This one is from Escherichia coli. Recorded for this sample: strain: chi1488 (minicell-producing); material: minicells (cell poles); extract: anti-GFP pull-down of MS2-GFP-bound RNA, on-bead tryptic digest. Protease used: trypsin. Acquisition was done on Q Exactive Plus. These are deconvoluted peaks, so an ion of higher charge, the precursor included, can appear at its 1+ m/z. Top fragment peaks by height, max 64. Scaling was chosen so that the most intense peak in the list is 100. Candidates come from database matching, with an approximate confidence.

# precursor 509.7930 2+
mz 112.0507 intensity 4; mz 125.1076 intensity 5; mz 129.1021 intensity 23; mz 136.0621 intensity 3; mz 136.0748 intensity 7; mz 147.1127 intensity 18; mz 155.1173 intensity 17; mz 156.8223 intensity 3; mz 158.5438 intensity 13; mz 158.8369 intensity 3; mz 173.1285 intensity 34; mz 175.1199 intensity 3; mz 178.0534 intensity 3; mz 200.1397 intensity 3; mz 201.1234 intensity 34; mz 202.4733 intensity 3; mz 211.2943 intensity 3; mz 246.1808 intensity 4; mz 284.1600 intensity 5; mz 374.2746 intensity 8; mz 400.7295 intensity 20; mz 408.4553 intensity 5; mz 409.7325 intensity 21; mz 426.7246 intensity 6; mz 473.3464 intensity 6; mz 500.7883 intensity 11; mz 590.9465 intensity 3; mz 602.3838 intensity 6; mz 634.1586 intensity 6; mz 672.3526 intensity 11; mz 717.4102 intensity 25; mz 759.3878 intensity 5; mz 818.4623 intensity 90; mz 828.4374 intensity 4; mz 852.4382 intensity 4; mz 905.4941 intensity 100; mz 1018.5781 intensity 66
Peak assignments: 129.1021 [y1-H2O] | 147.1127 [y1] | 173.1285 [a2] | 201.1234 [b2] | 246.1808 [y2] | 284.1600 [b3-H2O] | 374.2746 [y3] | 400.7295 [y7-H2O++] | 409.7325 [y7++] | 473.3464 [y4] | 500.7883 [precursor-H2O++] | 602.3838 [y5] | 717.4102 [y6] | 818.4623 [y7] | 905.4941 [y8] | 1018.5781 [precursor]
Candidates: {"LSTDEVKVK": "99%"}
Molecular formula: C44H79N11O16
Monoisotopic mass: 1017.5706 Da
Precursor error: +0.8 ppm
Explained intensity: 81%
Bonds covered: 8 of 8
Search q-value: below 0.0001
Source protein: Translation initiation factor IF-2 (infB, P0A706)
Species: Escherichia coli
Order not shown by the fragments: none